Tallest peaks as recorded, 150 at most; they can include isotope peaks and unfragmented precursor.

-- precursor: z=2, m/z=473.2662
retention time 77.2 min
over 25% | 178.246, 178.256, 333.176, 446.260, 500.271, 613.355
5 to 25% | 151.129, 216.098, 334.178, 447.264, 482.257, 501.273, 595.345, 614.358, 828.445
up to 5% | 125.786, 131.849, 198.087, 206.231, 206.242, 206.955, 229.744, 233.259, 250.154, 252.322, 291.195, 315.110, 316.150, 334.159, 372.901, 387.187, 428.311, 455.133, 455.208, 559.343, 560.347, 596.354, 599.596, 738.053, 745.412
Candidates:
1. SLDALLSQV (prob. 0.95)
Molecular formula: C41H72N10O15 | Calculated mass: 944.5179 Da | Bonds covered: 6 of 8 | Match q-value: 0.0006 | Protein match: Mediator of RNA polymerase II transcription subunit 8 (MED8, Q96G25) | Protein positions: 11-19 | Measured neutral mass: 944.518 Da | Residues the ladder does not order: S1-L2, S7-Q8
Identified fragments: 198.087 SQ-H2O internal, 216.098 SQ internal, 316.150 b3, 333.176 y3, 334.178 y3 isotope, 387.187 b4, 446.260 y4, 447.264 y4 isotope, 482.257 b5-H2O, 500.271 b5, 501.273 b5 isotope, 559.343 y5, 560.347 y5 isotope, 595.345 b6-H2O, 596.354 b6-H2O isotope, 613.355 b6, 614.358 b6 isotope, 745.412 y7, 828.445 b8

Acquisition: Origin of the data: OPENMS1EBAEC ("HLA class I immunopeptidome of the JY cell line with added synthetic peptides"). The sample was prepared from Homo sapiens. Sample conditions: strain: JY cell line. No digest: the peptides were measured without adding a protease. Which fragmentation method? CID.